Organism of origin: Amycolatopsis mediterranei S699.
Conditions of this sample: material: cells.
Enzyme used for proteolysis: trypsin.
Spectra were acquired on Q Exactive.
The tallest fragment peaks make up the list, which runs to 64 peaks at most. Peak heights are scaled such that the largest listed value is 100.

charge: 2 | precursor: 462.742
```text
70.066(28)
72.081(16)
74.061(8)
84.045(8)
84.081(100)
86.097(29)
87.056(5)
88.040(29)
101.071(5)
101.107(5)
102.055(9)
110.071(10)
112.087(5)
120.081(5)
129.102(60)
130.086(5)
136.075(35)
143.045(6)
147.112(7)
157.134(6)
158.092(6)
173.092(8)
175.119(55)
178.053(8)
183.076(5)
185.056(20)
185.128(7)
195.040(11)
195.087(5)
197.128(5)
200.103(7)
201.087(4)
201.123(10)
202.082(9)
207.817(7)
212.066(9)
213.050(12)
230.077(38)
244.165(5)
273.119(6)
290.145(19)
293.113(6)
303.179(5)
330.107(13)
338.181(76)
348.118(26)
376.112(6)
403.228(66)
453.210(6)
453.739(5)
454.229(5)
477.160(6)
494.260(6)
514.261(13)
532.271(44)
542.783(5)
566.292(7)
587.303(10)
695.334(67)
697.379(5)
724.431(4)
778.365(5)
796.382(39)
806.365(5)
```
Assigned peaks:
m/z 74.061: imm(T)
m/z 84.045: imm(E-H2O)
m/z 84.081: imm(K-NH3)
m/z 86.097: imm(L/I)
m/z 88.040: imm(D)
m/z 101.107: a1
m/z 102.055: imm(E)
m/z 112.087: imm(R-NH3)
m/z 136.075: imm(Y)
m/z 158.092: y1-NH3
m/z 175.119: y1
m/z 338.181: y2
m/z 453.210: y3
m/z 453.739: p-H2O^2
m/z 454.229: p-NH3^2
m/z 566.292: y4
m/z 587.303: b5
m/z 695.334: y5
m/z 778.365: y6-H2O
m/z 796.382: y6
Sequences that fit: {"KTELDYR": "99%"}
PTMs: none; Theoretical neutral mass: 923.4712 Da; Intensity explained: 48%; Cleavages seen: 6 of 6; Neutral mass: 923.469 Da; Residues whose order the peaks leave open: none